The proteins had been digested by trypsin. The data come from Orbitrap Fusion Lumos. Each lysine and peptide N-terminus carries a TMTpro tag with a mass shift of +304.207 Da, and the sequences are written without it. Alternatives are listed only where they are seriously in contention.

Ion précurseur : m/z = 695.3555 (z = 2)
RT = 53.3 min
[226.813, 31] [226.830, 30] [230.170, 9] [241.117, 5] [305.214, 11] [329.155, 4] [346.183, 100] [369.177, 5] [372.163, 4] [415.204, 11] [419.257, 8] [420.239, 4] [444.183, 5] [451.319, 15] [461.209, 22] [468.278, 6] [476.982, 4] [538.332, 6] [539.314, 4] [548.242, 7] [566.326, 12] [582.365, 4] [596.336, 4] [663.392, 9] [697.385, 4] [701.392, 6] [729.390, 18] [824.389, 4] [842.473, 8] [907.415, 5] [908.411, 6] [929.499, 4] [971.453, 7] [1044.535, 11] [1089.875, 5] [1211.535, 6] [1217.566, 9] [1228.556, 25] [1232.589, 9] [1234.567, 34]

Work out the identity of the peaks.
346.183 (y3); 461.209 (y4); 548.242 (y5); 824.389 (y7); 971.453 (y8); 419.257 (b1); 566.326 (b2); 729.390 (b3); 842.473 (b4); 929.499 (b5); 1044.535 (b6); 329.155 (y3-NH3); 444.183 (y4-NH3); 538.332 (a2); 701.392 (a3); 305.214 (tag ion)

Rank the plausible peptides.
NFYISN[Deamidated]GNR (0.99)

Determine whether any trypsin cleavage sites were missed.
Count: 0.